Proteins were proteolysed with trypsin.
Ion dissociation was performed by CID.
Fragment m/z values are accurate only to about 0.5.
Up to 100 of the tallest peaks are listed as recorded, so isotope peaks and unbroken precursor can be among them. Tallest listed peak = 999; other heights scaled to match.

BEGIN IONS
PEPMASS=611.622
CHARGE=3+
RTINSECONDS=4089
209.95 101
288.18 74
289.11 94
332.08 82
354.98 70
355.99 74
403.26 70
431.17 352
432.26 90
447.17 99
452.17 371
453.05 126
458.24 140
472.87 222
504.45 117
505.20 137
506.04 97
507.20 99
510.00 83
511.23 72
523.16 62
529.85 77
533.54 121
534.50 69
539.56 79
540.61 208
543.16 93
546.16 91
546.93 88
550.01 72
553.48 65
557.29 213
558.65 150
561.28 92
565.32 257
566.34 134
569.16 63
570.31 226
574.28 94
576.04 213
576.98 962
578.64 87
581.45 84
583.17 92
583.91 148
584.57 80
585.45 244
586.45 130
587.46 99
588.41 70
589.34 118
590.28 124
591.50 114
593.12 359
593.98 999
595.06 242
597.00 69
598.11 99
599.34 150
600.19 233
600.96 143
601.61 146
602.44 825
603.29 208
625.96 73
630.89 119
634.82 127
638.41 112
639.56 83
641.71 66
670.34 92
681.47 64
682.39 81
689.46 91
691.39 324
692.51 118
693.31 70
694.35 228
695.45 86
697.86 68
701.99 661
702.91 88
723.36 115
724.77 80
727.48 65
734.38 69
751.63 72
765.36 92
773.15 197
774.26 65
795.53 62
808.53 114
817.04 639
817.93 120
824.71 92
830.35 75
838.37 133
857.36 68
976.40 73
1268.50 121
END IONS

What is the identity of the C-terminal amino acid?
Arginine, i.e. R.

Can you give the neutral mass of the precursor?
(m/z − 1.00728) × 3 = 1831.844 Da.

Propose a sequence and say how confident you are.
TVMVPEGFDYELYNR
Chance of being right: 0.99

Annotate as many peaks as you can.
289.11 → y2
452.17 → y3
565.32 → y4
694.35 → y5
857.36 → y6
701.99 → y11++
751.63 → y12++
817.04 → y13++
332.08 → b3
976.40 → b9
570.31 → b10++
1268.50 → b11
634.82 → b11++
691.39 → b12++
773.15 → b13++
625.96 → b11-H2O++
682.39 → b12-H2O++
403.26 → a4
431.17 → b4 or b8++
453.05 → y3 isotope
695.45 → y5 isotope

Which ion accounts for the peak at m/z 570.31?
The ion b10++ gives the peak at m/z 570.31; it corresponds to the first 10 residues (TVMVPEGFDY), charge 2+.

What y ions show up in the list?
y2, y3, y4, y5, y6, y11, y12 and y13.

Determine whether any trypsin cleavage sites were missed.
Count: 0.